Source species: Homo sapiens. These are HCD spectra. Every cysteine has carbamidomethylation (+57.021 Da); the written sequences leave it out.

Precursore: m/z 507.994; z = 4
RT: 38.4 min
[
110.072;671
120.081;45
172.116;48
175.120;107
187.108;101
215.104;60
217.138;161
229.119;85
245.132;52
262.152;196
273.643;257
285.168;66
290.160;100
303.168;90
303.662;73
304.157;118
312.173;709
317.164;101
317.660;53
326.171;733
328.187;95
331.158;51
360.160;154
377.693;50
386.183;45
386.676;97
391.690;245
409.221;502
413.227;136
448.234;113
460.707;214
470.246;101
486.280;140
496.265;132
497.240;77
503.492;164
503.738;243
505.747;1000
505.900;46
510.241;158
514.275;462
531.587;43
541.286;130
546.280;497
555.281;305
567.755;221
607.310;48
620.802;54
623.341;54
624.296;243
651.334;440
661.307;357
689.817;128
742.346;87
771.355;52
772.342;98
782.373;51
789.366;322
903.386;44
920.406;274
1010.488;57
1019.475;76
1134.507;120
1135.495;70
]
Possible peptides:
#1 RQQTHMLDVMQDHFSR (prob. 99%)
Modifications: none
Formula: C84H133N29O26S2
Calculated mass: 2027.9418 Da
Intensity explained: 86%
From protein: Clusterin (CLU, P10909)
Protein positions: 167-182
Protein's organism: Homo sapiens
Measured neutral mass: 2027.947 Da
Residues the ladder does not order: R1-Q2
Interpreted peaks: 110.072 = Imm-H; 120.081 = Imm-F; 175.120 = y1+; 187.108 = DV-CO internal; 215.104 = DV internal; 217.138 = ML-CO internal; 229.119 = LD internal; 245.132 = ML internal; 262.152 = y2+; 273.643 = y4++; 285.168 = b2+; 317.164 = b5-H2O++; 317.660 = b5-NH3++; 326.171 = b5++; 328.187 = LDV internal; 331.158 = y5++; 360.160 = MLD internal; 386.183 = y6-H2O++; 386.676 = y6-NH3++; 391.690 = b6++; 409.221 = y3+; 413.227 = b3+; 448.234 = b7++; 460.707 = y7++; 486.280 = a4+; 496.265 = b4-H2O+; 503.492 = prec-H2O++++; 503.738 = prec-NH3++++; 505.747 = b8++; 505.900 = y12+++; 510.241 = y8++; 514.275 = b4+; 546.280 = y4+; 555.281 = b9++; 567.755 = y9++; 620.802 = b10++; 623.341 = a5+; 624.296 = y10++; 651.334 = b5+; 661.307 = y5+; 689.817 = y11++; 742.346 = b12++; 771.355 = y6-H2O+; 772.342 = y6-NH3+; 782.373 = b6+; 789.366 = y6+; 903.386 = y7-NH3+; 920.406 = y7+; 1010.488 = b8+; 1019.475 = y8+; 1134.507 = y9+